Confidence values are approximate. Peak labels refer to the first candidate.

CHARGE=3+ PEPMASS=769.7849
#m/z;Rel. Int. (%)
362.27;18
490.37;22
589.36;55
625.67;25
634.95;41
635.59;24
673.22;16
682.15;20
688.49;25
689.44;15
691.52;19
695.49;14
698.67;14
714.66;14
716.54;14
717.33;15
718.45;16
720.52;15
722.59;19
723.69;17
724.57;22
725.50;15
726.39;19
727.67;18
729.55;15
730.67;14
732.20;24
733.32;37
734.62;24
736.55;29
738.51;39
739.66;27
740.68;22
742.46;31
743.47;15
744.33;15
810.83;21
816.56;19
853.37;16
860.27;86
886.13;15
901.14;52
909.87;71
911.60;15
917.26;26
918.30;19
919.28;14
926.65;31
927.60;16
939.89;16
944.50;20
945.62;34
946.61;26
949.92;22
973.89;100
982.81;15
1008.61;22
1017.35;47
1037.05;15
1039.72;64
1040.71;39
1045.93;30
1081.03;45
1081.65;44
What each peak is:
y4	362.27
y5	490.37
y6	589.36
b11++	625.67
y12++	634.95
b12++	682.15
y7	688.49
y13++	691.52
b14++	810.83
y8	816.56
b15++	860.27
b16++	909.87
b8	926.65
y9	945.62
y9 iso1	946.61
b17++	973.89
b18++	1017.35
b9	1039.72
b9 iso1	1040.71
b19++	1045.93
b20++	1081.03
Best candidate: KISNIQEILPLLEQVVQSGAK (99%)
Error: +5.2 ppm
Intensity explained: 49%
Bond coverage: 12 of 20
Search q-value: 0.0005

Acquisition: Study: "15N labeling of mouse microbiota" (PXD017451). Recorded for this sample: organism: Mus musculus gut microbiota; material: stool; treatment: 15N-labelled diet; mixture: labelled sample plus unlabelled day 0 reference. Digested with trypsin. Acquired on LTQ Orbitrap Elite with CID. Fragment tolerance: 0.5 m/z.